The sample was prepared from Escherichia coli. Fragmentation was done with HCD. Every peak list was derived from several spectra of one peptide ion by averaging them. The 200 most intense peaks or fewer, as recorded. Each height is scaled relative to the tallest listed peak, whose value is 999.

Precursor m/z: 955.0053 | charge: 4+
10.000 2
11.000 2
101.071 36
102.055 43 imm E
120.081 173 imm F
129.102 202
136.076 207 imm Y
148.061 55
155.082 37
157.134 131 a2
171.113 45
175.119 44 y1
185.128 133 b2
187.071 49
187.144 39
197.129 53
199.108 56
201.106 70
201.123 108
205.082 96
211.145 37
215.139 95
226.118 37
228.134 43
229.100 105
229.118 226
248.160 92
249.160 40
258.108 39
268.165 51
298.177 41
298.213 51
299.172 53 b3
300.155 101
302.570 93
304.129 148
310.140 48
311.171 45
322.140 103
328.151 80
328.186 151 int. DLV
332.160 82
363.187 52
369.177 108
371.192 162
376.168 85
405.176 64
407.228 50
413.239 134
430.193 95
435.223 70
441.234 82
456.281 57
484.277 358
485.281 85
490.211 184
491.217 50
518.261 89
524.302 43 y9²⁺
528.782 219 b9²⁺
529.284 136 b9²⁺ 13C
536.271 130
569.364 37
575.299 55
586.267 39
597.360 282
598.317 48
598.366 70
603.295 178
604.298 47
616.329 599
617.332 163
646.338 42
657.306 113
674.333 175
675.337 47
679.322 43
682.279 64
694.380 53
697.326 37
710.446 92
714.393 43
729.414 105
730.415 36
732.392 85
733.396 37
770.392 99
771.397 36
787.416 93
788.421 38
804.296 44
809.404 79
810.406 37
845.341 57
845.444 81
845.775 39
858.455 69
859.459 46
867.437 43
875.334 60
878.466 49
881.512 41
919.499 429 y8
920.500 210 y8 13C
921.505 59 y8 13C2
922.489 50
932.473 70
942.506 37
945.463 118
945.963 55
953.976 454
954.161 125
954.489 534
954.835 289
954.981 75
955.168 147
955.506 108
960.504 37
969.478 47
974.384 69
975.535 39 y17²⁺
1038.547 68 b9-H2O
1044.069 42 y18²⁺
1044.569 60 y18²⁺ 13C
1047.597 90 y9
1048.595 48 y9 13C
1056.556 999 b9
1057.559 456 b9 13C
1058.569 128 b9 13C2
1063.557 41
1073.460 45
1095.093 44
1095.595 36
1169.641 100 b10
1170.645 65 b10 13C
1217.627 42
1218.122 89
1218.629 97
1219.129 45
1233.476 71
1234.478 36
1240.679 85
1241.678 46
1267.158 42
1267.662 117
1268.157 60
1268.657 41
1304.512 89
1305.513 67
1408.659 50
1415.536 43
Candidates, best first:
#1 LANFPIERDLVVDM[Oxidation]THFIESLEAIKPYIIGNSR, highly likely
Formula: C173H274N44O51S
Calculated mass: 3815.9920 Da
Share of listed intensity explained: 27%
Backbone bonds with an ion: 9 of 32
From protein: Fumarate reductase iron-sulfur subunit (frdB, P0AC47)
Position in protein: 94-126
Organism: Escherichia coli
Residues whose order the peaks leave open: L1-A2, F4-D9, V11-T15, F17-I24, P26-S32